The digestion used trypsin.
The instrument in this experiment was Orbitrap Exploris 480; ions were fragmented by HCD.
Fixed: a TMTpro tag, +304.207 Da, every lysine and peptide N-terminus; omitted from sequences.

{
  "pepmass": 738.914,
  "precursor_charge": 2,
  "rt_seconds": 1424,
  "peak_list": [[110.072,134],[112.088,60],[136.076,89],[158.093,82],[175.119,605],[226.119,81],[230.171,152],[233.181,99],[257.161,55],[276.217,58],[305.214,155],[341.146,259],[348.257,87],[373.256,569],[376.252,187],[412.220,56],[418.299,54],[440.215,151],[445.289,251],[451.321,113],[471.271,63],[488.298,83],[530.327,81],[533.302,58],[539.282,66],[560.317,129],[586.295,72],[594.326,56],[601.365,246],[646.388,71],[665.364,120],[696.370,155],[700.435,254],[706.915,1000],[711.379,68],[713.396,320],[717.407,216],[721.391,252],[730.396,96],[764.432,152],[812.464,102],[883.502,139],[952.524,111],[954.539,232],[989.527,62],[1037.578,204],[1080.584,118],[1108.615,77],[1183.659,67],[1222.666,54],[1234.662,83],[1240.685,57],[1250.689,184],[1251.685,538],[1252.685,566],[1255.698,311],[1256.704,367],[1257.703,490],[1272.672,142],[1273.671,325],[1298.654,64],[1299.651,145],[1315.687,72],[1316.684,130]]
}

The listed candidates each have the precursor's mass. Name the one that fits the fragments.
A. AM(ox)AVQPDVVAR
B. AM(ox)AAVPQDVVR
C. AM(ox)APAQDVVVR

Final answer: B, AM(ox)AAVPQDVVR. b and y ions matched in the spectrum: 5 for A, 10 for B and 6 for C.

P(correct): 99%
Fragment matches: Imm-R-NH3 = 112.088; y1-NH3 = 158.093; y1 = 175.119; y2-NH3 = 257.161; tag ion = 305.214; internal PQD = 341.146; a1 = 348.257; y3 = 373.256; b1 = 376.252; internal VPQD = 440.215; b3-CH4SO = 530.327; internal PQDVV = 539.282; b3 = 594.326; b4-CH4SO = 601.365; b4 = 665.364; y6-NH3 = 696.370; b5-CH4SO = 700.435; precursor-CH4SO++ = 706.915; y6 = 713.396; precursor-NH3++ = 730.396; b5 = 764.432; y7 = 812.464; y8 = 883.502; y9 = 954.539; y10-CH4SO = 1037.578